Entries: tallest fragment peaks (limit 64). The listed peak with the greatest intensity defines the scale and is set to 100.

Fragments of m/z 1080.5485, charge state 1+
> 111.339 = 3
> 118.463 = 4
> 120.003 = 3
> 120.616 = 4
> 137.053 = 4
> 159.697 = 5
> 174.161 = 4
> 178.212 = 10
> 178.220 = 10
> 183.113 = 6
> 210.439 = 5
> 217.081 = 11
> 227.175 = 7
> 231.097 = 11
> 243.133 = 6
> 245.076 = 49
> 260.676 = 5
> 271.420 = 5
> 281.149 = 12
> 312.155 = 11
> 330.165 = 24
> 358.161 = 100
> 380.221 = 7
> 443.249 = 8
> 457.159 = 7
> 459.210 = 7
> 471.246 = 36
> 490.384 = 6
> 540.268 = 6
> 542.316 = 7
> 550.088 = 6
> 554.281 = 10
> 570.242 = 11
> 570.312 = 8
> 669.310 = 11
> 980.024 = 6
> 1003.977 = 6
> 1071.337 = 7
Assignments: 217.081 -> a2 | 227.175 -> int LL | 231.097 -> int TE | 243.133 -> int EL | 245.076 -> b2 | 281.149 -> y2 | 330.165 -> a3 | 358.161 -> b3 | 443.249 -> a4 | 471.246 -> b4 | 542.316 -> a5 | 570.312 -> b5
ID: DELLVTEVY [very likely, 95%]
Modified residues: none
Calculated mass: 1079.5387 Da
Mass error: +2.4 ppm
Explained intensity: 62%
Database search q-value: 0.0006
Taxon: Homo sapiens
Neutral mass: 1079.541 Da

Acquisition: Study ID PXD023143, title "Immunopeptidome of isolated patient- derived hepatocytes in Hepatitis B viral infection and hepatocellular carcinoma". Taxon: Homo sapiens. Prep note: protease digestion skipped. These are HCD spectra acquired on Orbitrap Fusion Lumos.